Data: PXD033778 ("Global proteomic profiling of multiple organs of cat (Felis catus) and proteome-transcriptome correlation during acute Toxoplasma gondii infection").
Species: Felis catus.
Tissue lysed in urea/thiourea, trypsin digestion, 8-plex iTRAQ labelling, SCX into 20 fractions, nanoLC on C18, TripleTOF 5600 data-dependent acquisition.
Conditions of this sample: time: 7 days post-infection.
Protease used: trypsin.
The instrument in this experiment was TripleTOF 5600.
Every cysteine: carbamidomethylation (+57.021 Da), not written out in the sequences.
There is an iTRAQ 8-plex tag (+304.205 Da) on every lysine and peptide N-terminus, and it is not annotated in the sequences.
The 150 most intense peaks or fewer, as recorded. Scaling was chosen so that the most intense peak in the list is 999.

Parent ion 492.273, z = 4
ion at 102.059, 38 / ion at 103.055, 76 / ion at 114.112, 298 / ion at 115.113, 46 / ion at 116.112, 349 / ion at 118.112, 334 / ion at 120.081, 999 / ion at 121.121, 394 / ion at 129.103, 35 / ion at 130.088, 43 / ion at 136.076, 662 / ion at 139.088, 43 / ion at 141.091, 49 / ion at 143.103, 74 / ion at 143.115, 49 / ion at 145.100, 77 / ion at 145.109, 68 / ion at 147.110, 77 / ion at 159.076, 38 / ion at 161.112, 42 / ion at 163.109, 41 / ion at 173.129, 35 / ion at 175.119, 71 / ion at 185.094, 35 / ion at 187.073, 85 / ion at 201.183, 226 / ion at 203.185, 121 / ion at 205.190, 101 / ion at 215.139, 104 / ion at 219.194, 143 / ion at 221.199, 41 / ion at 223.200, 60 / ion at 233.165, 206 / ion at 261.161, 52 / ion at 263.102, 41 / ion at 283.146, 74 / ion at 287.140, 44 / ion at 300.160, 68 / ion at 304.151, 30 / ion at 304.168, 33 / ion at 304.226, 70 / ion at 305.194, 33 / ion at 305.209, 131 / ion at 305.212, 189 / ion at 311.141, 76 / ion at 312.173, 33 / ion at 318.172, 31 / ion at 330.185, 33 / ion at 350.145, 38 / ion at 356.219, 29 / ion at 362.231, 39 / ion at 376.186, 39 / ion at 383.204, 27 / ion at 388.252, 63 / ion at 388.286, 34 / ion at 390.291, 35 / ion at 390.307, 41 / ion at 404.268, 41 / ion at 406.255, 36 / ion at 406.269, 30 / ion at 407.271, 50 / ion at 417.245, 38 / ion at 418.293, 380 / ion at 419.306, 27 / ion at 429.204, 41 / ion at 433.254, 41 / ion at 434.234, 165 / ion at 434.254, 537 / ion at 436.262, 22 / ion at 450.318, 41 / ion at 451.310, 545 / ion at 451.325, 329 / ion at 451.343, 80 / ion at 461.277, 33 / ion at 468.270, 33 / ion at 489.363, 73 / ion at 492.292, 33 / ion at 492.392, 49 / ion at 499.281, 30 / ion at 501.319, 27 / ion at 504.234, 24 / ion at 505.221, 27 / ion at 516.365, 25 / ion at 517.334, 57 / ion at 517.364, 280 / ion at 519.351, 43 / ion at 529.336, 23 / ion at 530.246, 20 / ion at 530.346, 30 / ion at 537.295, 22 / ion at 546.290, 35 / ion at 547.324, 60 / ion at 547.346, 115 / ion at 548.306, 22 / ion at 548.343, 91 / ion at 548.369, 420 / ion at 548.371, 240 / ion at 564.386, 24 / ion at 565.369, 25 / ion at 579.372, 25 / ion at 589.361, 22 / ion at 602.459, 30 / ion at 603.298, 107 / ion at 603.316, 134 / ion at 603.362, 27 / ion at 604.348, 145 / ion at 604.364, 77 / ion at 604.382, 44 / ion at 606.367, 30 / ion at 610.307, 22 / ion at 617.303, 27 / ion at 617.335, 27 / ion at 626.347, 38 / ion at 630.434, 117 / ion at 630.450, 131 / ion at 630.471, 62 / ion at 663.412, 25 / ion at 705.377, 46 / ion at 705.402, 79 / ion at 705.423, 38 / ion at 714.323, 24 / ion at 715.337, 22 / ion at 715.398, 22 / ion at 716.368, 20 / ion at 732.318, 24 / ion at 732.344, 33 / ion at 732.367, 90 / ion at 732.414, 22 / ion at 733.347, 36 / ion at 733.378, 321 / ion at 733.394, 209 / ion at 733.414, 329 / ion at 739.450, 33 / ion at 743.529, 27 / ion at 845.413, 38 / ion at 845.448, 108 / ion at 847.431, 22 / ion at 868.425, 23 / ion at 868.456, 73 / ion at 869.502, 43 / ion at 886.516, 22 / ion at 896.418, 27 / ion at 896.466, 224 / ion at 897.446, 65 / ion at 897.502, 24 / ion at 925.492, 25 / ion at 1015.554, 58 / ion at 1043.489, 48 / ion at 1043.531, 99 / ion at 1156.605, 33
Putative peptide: ELGEYFLFDPK
Certainty: 0.99
Could also be: -
Modified residues: only the fixed ones | Molecular formula: C80[13C]14H140N18[15N]2O25 | Share of listed intensity explained: 31% | Bond coverage: 9 of 10 | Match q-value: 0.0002 | Species: Felis catus
Interpreted peaks:
114.112 → reporter ion
115.113 → reporter ion
116.112 → reporter ion
118.112 → reporter ion
121.121 → reporter ion
136.076 → imm Y
305.212 → intact tag
376.186 → internal-LFD
406.255 → a(1)
434.254 → b(1)
451.325 → y(1)
519.351 → a(2)
529.336 → b(2)-H2O
547.346 → b(2)
548.371 → y(2)
604.364 → b(3)
617.335 → y(7) 2+
715.398 → b(4)-H2O
733.394 → b(4)
896.466 → b(5)
1043.531 → b(6)
1156.605 → b(7)